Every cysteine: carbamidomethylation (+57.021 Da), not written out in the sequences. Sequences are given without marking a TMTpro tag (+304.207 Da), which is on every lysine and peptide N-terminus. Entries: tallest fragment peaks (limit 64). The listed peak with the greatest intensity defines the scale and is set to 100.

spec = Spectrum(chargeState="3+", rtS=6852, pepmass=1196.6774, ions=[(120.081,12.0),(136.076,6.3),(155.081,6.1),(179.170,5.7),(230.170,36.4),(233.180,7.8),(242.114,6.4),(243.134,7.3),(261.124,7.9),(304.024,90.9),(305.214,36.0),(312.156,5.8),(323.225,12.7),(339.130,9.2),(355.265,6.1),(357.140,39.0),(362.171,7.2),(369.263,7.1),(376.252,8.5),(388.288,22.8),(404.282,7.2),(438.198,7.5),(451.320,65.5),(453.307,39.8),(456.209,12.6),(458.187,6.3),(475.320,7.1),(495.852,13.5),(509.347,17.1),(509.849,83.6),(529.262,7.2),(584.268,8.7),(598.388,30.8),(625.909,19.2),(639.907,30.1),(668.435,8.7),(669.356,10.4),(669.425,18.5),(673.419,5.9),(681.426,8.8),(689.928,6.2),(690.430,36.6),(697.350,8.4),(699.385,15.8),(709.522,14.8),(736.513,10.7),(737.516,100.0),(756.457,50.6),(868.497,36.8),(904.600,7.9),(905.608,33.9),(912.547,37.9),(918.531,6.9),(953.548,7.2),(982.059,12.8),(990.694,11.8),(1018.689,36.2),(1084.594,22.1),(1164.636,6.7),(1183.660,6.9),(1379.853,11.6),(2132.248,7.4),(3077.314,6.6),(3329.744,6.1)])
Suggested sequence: KPALPYTPGSDVAGIIESVGDGVSAFK
Probability correct: 0.99
Next best: -
Modifications: only the fixed ones | Elemental formula: C145[13C]21H266N32[15N]6O48 | Error: +1.0 ppm | Matched intensity: 67% | Backbone bonds with an ion: 15 of 26 | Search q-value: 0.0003 | From protein: Quinone oxidoreductase (Cryz, Q6AYT0) | Organism: Rattus norvegicus
Explained peaks: b1 737.516, b4^2 509.849, y1 451.320, y4 756.457, b3^2 453.307, internal-PGSD 357.140, y6 912.547, b11^2 868.497, b7^2 690.430, b4 1018.689, whole tag 305.214, b3 905.608, y2 598.388, b6^2 639.907, y8 1084.594, y3 669.425, a1 709.522, b14^2 982.059, internal-PGSDV 456.209, imm F 120.081, a4 990.694, b7 1379.853, b7-18^2 681.426, internal-PY 261.124, internal-IE 243.134, internal-PYT 362.171, b13^2 953.548, b1^2 369.263, y9 1183.660, internal-PGS 242.114, imm Y 136.076, internal-PG 155.081

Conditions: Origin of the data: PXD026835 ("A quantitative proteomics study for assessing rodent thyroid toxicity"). Biological source: Rattus norvegicus. Sample details: strain: Wistar (RjHan:WI), male; material: liver; fraction: 1. The enzyme used for digestion was trypsin. Fragmentation: HCD; instrument: Q Exactive HF.